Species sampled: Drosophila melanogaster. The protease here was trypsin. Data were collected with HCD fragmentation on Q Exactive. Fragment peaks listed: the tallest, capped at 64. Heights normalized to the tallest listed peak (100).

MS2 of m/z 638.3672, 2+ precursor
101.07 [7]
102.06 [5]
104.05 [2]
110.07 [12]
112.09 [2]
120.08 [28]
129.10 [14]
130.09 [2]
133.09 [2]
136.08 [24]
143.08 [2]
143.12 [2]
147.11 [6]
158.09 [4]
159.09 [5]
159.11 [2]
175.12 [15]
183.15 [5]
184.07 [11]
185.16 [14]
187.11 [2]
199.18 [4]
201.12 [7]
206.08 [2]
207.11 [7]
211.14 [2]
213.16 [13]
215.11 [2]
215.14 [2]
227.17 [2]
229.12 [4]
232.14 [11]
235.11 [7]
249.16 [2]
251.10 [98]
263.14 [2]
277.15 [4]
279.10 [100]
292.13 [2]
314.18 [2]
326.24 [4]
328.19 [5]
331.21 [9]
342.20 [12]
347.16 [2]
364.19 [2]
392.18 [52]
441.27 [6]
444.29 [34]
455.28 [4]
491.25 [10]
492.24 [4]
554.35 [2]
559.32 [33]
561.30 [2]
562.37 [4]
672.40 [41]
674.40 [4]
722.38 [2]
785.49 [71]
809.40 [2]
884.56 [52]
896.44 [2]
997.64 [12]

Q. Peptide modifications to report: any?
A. No, none.

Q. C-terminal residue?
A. It is arginine (R).

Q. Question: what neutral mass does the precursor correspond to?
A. 1274.720 Da, the result of (m/z minus 1.00728) times 2.

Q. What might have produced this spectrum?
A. DYLVLLDLVGR - 99%

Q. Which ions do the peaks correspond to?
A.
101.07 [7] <unassigned>
102.06 [5] <unassigned>
104.05 [2] <unassigned>
110.07 [12] <unassigned>
112.09 [2] <immonium R-NH3>
120.08 [28] <unassigned>
129.10 [14] <unassigned>
130.09 [2] <unassigned>
133.09 [2] <unassigned>
136.08 [24] <immonium Y>
143.08 [2] <unassigned>
143.12 [2] <unassigned>
147.11 [6] <unassigned>
158.09 [4] <y1-NH3>
159.09 [5] <unassigned>
159.11 [2] <unassigned>
175.12 [15] <y1>
183.15 [5] <unassigned>
184.07 [11] <unassigned>
185.16 [14] <int LV-CO>
187.11 [2] <unassigned>
199.18 [4] <int LL-CO>
201.12 [7] <int LD-CO>
206.08 [2] <unassigned>
207.11 [7] <unassigned>
211.14 [2] <unassigned>
213.16 [13] <int LV>
215.11 [2] <y2-NH3>
215.14 [2] <unassigned>
227.17 [2] <int LL>
229.12 [4] <int LD>
232.14 [11] <y2>
235.11 [7] <unassigned>
249.16 [2] <int YL-CO>
251.10 [98] <a2>
263.14 [2] <unassigned>
277.15 [4] <int YL>
279.10 [100] <b2>
292.13 [2] <unassigned>
314.18 [2] <y3-NH3>
326.24 [4] <int LVL>
328.19 [5] <int DLV>
331.21 [9] <y3>
342.20 [12] <int LLD>
347.16 [2] <unassigned>
364.19 [2] <a3>
392.18 [52] <b3>
441.27 [6] <int VLLD>
444.29 [34] <y4>
455.28 [4] <int LLDL>
491.25 [10] <b4>
492.24 [4] <unassigned>
554.35 [2] <unassigned>
559.32 [33] <y5>
561.30 [2] <unassigned>
562.37 [4] <unassigned>
672.40 [41] <y6>
674.40 [4] <unassigned>
722.38 [2] <unassigned>
785.49 [71] <y7>
809.40 [2] <unassigned>
884.56 [52] <y8>
896.44 [2] <unassigned>
997.64 [12] <y9>

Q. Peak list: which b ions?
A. b2, b3 and b4.

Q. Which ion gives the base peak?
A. The ion b2 accounts for m/z 279.10: the first 2 residues (DY), charge 1+.